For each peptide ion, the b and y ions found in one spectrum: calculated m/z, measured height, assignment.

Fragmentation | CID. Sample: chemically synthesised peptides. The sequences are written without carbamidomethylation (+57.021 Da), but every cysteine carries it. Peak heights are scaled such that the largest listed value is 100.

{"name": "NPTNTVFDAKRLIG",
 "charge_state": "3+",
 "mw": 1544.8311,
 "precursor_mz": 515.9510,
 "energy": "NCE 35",
 "MZ": [189.123, 212.103, 293.705, 302.207, 313.151, 329.224, 386.737, 427.194, 458.309, 460.272, 509.806, 528.241, 544.772, 560.330, 586.404, 617.351, 622.823, 627.310, 657.441, 667.875, 679.365, 716.401, 735.907, 772.468, 774.378, 889.405, 919.536, 1018.604, 1119.652],
 "rel": [2.9, 13.1, 0.9, 0.6, 2.2, 93.5, 16.7, 1.7, 9.3, 100.0, 63.8, 1.6, 0.6, 18.3, 4.2, 47.5, 0.7, 2.1, 3.9, 81.7, 12.3, 38.8, 5.5, 9.6, 3.0, 7.5, 2.0, 0.3, 0.2],
 "assignment": ["y2", "b2", "y5 2+", "y3", "b3", "y6 2+", "y7 2+", "b4", "y4", "y8 2+", "y9 2+", "b5", "b10 2+", "y10 2+", "y5", "y11 2+", "b11 2+", "b6", "y6", "y12 2+", "b12 2+", "y13 2+", "b13 2+", "y7", "b7", "b8", "y8", "y9", "y10"]}

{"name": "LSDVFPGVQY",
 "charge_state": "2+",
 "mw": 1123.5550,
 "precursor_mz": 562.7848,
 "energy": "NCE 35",
 "MZ": [182.081, 201.123, 310.140, 316.150, 409.208, 415.219, 466.230, 563.282, 659.340, 710.351, 716.361, 809.419, 815.430, 924.446, 943.488, 1011.478],
 "rel": [38.3, 2.5, 37.4, 26.5, 7.2, 93.6, 13.9, 0.5, 15.3, 100.0, 8.8, 1.6, 34.4, 3.5, 78.3, 1.1],
 "assignment": ["y1", "b2", "y2", "b3", "y3", "b4", "y4", "y5", "b6", "y6", "b7", "y7", "b8", "y8", "b9", "y9"]}

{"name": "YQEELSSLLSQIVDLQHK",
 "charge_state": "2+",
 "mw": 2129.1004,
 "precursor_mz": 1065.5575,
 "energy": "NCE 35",
 "MZ": [412.230, 421.172, 525.314, 534.296, 550.214, 590.838, 640.341, 663.298, 690.896, 739.410, 750.330, 790.954, 837.362, 852.494, 855.475, 919.997, 950.447, 980.552, 984.026, 992.505, 1067.584, 1150.563, 1180.668, 1278.621, 1293.753, 1380.785, 1391.705, 1467.817, 1490.774, 1580.901, 1605.801, 1709.943, 1718.885, 1838.986, 1846.943],
 "rel": [8.3, 5.4, 31.8, 2.8, 6.6, 0.9, 50.8, 8.3, 5.7, 40.0, 1.0, 4.0, 8.0, 59.5, 3.8, 32.1, 16.3, 26.4, 3.8, 8.8, 1.6, 7.9, 100.0, 11.4, 43.2, 39.7, 15.2, 77.7, 12.3, 20.8, 18.6, 5.7, 6.0, 9.1, 13.0],
 "assignment": ["y3", "b3", "y4", "y9 2+", "b4", "y10 2+", "y5", "b5", "y12 2+", "y6", "b6", "y14 2+", "b7", "y7", "y15 2+", "y16 2+", "b8", "y8", "y17 2+", "b17 2+", "y9", "b10", "y10", "b11", "y11", "y12", "b12", "y13", "b13", "y14", "b14", "y15", "b15", "y16", "b16"]}

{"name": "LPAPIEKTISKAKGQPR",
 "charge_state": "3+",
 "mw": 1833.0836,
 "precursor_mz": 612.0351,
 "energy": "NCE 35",
 "MZ": [175.119, 211.144, 229.130, 272.172, 282.181, 293.177, 328.696, 375.231, 379.234, 392.743, 400.230, 425.755, 436.259, 457.252, 482.297, 492.318, 492.801, 525.813, 543.325, 585.347, 589.861, 621.361, 625.379, 656.384, 671.894, 689.427, 717.938, 728.436, 749.456, 776.962, 781.967, 784.479, 812.481, 830.493, 850.503, 861.007, 871.511, 963.587, 984.595, 1050.619, 1085.643, 1178.714, 1213.738, 1249.751, 1342.780],
 "rel": [0.5, 4.7, 0.1, 2.0, 4.8, 0.3, 2.0, 0.3, 1.1, 0.1, 0.7, 0.5, 3.6, 10.3, 0.4, 0.9, 1.3, 2.7, 5.9, 13.7, 4.0, 0.9, 2.8, 9.1, 6.8, 6.1, 0.5, 15.1, 3.2, 100.0, 3.1, 1.8, 71.1, 1.8, 0.6, 21.2, 2.4, 0.9, 0.7, 0.8, 1.1, 0.4, 0.2, 0.1, 0.2],
 "assignment": ["y1", "b2", "y4 2+", "y2", "b3", "y5 2+", "y6 2+", "b7 2+", "b4", "y7 2+", "y3", "b8 2+", "y8 2+", "y4", "b9 2+", "b5", "y9 2+", "b10 2+", "y10 2+", "y5", "b11 2+", "b6", "b12 2+", "y6", "y12 2+", "b13 2+", "b14 2+", "y13 2+", "b7", "y14 2+", "b15 2+", "y7", "y15 2+", "b16 2+", "b8", "y16 2+", "y8", "b9", "y9", "b10", "y10", "b11", "y11", "b12", "y12"]}

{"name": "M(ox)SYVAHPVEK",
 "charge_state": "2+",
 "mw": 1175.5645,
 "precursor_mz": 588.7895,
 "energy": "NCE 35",
 "MZ": [235.075, 276.155, 340.690, 353.155, 375.224, 390.224, 398.138, 451.215, 471.756, 472.277, 497.206, 515.737, 568.244, 609.336, 680.373, 705.302, 779.441, 802.355, 901.424, 942.504, 1029.536, 1030.466],
 "rel": [33.4, 8.5, 1.8, 0.3, 4.5, 1.4, 50.0, 4.1, 10.1, 100.0, 18.8, 5.7, 11.8, 41.4, 97.2, 59.7, 78.5, 2.0, 13.6, 44.4, 9.4, 21.2],
 "assignment": ["b2", "y2", "y6 2+", "b6 2+", "y3", "y7 2+", "b3", "b8 2+", "y8 2+", "y4", "b4", "b9 2+", "b5", "y5", "y6", "b6", "y7", "b7", "b8", "y8", "y9", "b9"]}

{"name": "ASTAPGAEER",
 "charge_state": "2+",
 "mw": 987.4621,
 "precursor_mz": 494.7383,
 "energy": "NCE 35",
 "MZ": [159.076, 175.119, 260.124, 281.135, 304.162, 329.661, 331.161, 365.180, 415.704, 428.214, 433.204, 459.220, 485.235, 504.241, 556.273, 561.263, 658.315, 685.315, 729.353, 814.358, 830.400],
 "rel": [1.0, 10.0, 3.2, 0.4, 2.4, 6.4, 19.1, 3.8, 18.9, 2.8, 2.9, 11.6, 100.0, 2.7, 1.2, 6.0, 61.5, 2.6, 5.2, 4.1, 3.9],
 "assignment": ["b2", "y1", "b3", "y5 2+", "y2", "y6 2+", "b4", "y7 2+", "y8 2+", "b5", "y3", "y9 2+", "b6", "y4", "b7", "y5", "y6", "b8", "y7", "b9", "y8"]}

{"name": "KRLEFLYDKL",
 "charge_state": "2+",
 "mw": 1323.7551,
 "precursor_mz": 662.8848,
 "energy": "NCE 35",
 "MZ": [260.197, 285.203, 326.189, 375.224, 394.245, 398.287, 464.245, 475.777, 527.330, 533.290, 538.287, 597.338, 598.837, 651.371, 674.398, 787.482, 798.440, 927.482, 950.546, 1040.566, 1065.573, 1193.668],
 "rel": [14.0, 2.1, 1.1, 6.7, 1.3, 1.4, 0.6, 3.7, 12.4, 26.0, 8.3, 100.0, 14.8, 2.7, 6.5, 22.2, 5.1, 0.9, 34.0, 2.6, 71.5, 0.8],
 "assignment": ["y2", "b2", "y5 2+", "y3", "b6 2+", "b3", "y7 2+", "b7 2+", "b4", "b8 2+", "y4", "b9 2+", "y9 2+", "y5", "b5", "b6", "y6", "y7", "b7", "y8", "b8", "b9"]}

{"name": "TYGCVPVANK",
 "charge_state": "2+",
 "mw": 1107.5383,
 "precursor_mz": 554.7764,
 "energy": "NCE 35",
 "MZ": [261.156, 264.661, 265.118, 314.195, 322.140, 332.193, 394.210, 422.721, 431.261, 482.170, 504.253, 528.314, 581.239, 627.382, 678.292, 777.360, 787.413, 844.435, 848.397, 962.440, 1007.498],
 "rel": [2.5, 0.5, 18.1, 0.2, 3.6, 5.9, 0.6, 3.9, 2.0, 10.5, 5.0, 42.5, 15.3, 13.6, 1.1, 5.8, 7.4, 100.0, 6.3, 2.3, 0.6],
 "assignment": ["y2", "y5 2+", "b2", "y6 2+", "b3", "y3", "y7 2+", "y8 2+", "y4", "b4", "y9 2+", "y5", "b5", "y6", "b6", "b7", "y7", "y8", "b8", "b9", "y9"]}

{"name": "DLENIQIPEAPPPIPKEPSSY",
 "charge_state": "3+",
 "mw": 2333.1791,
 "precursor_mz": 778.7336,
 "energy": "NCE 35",
 "MZ": [229.118, 269.113, 356.145, 358.161, 404.198, 453.198, 472.204, 509.266, 557.793, 582.241, 585.288, 606.319, 641.838, 706.359, 710.336, 713.346, 754.885, 807.388, 811.427, 826.430, 875.457, 920.472, 923.483, 931.999, 941.501, 989.020, 990.028, 1017.525, 1033.544, 1052.526, 1053.541, 1077.060, 1114.578, 1123.563, 1211.631, 1220.616, 1282.668, 1317.668, 1411.710, 1414.721, 1508.763, 1527.805],
 "rel": [0.4, 0.3, 12.5, 0.3, 0.6, 0.9, 0.8, 0.9, 2.7, 1.2, 3.4, 15.2, 3.1, 2.7, 1.4, 5.2, 100.0, 4.4, 11.3, 30.1, 9.7, 1.0, 2.1, 1.7, 1.8, 3.7, 2.9, 2.3, 0.6, 2.1, 2.3, 4.5, 1.6, 7.6, 1.3, 1.0, 0.1, 0.1, 0.1, 0.1, 0.1, 0.2],
 "assignment": ["b2", "y2", "y3", "b3", "y7 2+", "y4", "b4", "y9 2+", "y10 2+", "y5", "b5", "y11 2+", "y12 2+", "y13 2+", "y6", "b6", "y14 2+", "y7", "y15 2+", "b7", "y16 2+", "y8", "b8", "y17 2+", "b17 2+", "y18 2+", "b18 2+", "y9", "b19 2+", "b9", "y19 2+", "b20 2+", "y10", "b10", "y11", "b11", "y12", "b12", "y13", "b13", "y14", "b14"]}

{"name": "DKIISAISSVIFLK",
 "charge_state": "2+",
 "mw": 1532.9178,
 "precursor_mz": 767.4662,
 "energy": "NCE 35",
 "MZ": [244.129, 260.197, 357.213, 371.229, 397.245, 407.265, 414.745, 458.261, 470.297, 489.305, 520.349, 557.329, 564.337, 589.363, 619.418, 628.366, 694.413, 706.450, 709.953, 741.451, 793.482, 828.483, 906.566, 915.515, 977.603, 1014.583, 1064.635, 1127.667, 1177.719, 1274.735, 1290.803, 1387.820],
 "rel": [9.1, 3.0, 25.1, 0.3, 0.4, 15.0, 0.1, 0.5, 29.9, 0.1, 9.6, 10.3, 0.8, 0.2, 5.6, 19.1, 0.8, 18.1, 19.2, 29.4, 45.9, 11.4, 42.3, 2.6, 31.7, 6.9, 100.0, 11.9, 88.1, 5.8, 36.0, 5.6],
 "assignment": ["b2", "y2", "b3", "b7 2+", "y7 2+", "y3", "b8 2+", "b9 2+", "b4", "y9 2+", "y4", "b5", "b11 2+", "y11 2+", "y5", "b6", "b13 2+", "y6", "y13 2+", "b7", "y7", "b8", "y8", "b9", "y9", "b10", "y10", "b11", "y11", "b12", "y12", "b13"]}

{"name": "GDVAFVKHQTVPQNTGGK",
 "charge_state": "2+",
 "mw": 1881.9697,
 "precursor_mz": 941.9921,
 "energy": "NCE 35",
 "MZ": [343.161, 362.203, 476.246, 490.230, 583.799, 589.298, 604.305, 640.343, 647.847, 697.381, 701.358, 704.373, 717.393, 761.394, 770.915, 800.426, 806.434, 811.918, 840.429, 854.452, 855.968, 868.939, 901.474, 913.481, 982.510, 1029.532, 1083.558, 1166.591, 1182.627, 1279.679, 1294.686, 1393.755, 1407.738, 1521.781, 1622.828],
 "rel": [1.3, 2.0, 3.5, 3.4, 1.1, 6.1, 0.8, 0.8, 3.1, 2.6, 100.0, 1.0, 0.7, 1.7, 5.7, 8.1, 5.1, 2.5, 5.2, 3.8, 43.8, 5.2, 11.7, 1.3, 5.6, 7.4, 5.3, 36.4, 77.4, 1.1, 13.0, 3.7, 3.3, 1.6, 0.8],
 "assignment": ["b4", "y4", "y5", "b5", "y11 2+", "b6", "y6", "b12 2+", "y12 2+", "y13 2+", "y7", "b13 2+", "b7", "b14 2+", "y14 2+", "y8", "y15 2+", "b15 2+", "b16 2+", "b8", "y16 2+", "b17 2+", "y9", "y17 2+", "b9", "y10", "b10", "y11", "b11", "b12", "y12", "y13", "b13", "b14", "b15"]}